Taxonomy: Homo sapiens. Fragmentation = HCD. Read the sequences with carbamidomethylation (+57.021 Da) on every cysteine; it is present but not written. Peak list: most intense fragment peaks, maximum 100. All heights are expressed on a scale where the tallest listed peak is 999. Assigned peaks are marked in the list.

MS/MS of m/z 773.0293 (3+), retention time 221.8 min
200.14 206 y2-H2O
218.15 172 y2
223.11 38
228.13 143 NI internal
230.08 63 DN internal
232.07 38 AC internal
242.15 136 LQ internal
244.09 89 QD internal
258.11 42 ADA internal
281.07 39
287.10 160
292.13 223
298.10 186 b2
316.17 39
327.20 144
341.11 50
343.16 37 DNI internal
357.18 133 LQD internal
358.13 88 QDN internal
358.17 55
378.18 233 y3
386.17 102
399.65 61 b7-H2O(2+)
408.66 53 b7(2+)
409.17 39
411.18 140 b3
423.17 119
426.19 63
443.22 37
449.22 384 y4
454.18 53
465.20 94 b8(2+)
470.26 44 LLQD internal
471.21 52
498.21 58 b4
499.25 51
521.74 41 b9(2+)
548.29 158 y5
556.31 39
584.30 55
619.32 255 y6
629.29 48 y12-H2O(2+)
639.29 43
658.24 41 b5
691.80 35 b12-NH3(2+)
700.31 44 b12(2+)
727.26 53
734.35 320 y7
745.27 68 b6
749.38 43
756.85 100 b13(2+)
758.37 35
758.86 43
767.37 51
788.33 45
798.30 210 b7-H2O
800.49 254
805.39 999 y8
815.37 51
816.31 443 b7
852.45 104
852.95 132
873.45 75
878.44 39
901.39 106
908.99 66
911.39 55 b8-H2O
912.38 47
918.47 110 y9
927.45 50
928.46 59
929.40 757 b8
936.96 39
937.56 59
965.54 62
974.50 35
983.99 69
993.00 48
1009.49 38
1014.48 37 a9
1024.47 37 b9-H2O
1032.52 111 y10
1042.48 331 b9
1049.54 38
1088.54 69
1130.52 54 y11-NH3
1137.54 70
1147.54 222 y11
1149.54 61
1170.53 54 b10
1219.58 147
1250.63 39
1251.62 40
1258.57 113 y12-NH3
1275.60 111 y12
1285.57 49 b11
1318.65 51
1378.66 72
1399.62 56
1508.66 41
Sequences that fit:
1) CHLSCSALLQDNIADAVACAK, probability 99%
Modifications: only the fixed ones
Intensity explained: 66%
Bonds covered: 18 of 20
From protein: Lysozyme C (LYZ, P61626)
Measured neutral mass: 2316.066 Da
Residues the ladder does not order: C1-H2, A20-K21